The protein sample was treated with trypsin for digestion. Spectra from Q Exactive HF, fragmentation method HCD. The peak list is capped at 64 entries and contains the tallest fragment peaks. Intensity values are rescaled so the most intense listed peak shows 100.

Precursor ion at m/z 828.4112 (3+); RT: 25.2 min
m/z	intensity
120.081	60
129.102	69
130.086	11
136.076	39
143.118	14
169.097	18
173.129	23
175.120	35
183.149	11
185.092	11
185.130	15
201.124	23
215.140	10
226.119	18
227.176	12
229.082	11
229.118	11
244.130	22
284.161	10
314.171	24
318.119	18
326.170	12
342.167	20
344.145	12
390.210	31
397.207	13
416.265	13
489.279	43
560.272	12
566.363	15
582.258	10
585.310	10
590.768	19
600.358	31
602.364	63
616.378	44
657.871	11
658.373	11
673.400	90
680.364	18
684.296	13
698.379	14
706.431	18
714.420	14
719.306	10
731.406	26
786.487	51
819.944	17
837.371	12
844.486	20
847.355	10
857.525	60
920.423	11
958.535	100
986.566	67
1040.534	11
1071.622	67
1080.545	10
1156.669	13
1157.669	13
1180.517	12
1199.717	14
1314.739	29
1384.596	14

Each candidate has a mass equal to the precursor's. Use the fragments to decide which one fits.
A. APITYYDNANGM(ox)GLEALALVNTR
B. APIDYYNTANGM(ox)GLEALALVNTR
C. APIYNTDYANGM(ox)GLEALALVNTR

B - APIDYYNTANGM(ox)GLEALALVNTR.

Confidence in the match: confident, 99%
Ion assignments: 136.076 Imm-Y | 169.097 b2 | 175.120 y1 | 314.171 internal LEA | 326.170 internal PID | 390.210 y3 | 397.207 b4 | 489.279 y4 | 560.272 b5 | 602.364 y5 | 673.400 y6 | 786.487 y7 | 837.371 b7 | 857.525 y8 | 920.423 b8-H2O | 986.566 y9 | 1156.669 y11 | 1157.669 y11 M+1 | 1180.517 b11 | 1384.596 b13